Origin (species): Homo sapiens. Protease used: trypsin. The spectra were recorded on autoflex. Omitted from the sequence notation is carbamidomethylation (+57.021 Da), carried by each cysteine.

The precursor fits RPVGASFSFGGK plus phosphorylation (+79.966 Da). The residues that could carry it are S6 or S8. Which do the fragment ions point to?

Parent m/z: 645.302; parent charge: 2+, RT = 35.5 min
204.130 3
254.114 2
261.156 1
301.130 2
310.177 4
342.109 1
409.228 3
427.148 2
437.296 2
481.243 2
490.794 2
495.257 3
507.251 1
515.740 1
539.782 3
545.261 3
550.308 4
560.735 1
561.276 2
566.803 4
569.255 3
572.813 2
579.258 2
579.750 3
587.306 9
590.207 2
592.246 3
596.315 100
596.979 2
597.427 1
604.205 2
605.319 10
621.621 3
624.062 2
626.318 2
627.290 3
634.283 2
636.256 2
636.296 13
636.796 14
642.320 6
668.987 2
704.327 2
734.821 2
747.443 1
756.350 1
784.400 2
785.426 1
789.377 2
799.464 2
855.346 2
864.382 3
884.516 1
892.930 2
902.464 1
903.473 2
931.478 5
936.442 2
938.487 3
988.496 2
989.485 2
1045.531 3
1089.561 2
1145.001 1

The site of modification is S6; the peptide is RPVGAS[Phospho]FSFGGK. Supporting ion data: y5+ at 495.257 and y6+ at 642.320. Fit: S6, not S8.

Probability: 99%
Fragment assignments:
| m/z | ion |
|---|---|
| 596.315 | p-H3PO4++ |
| 636.796 | p-NH3++ |
| 636.296 | p-H2O++ |
| 642.320 | y6+ |
| 931.478 | b9-H3PO4+ |
| 550.308 | b6-H3PO4+ |
| 864.382 | b8-H2O+ |
| 204.130 | y2+ |
| 495.257 | y5+ |
| 1045.531 | b11-H3PO4+ |
| 938.487 | y10-H3PO4+ |
| 784.400 | b8-H3PO4+ |
| 988.496 | b10-H3PO4+ |
| 261.156 | y3+ |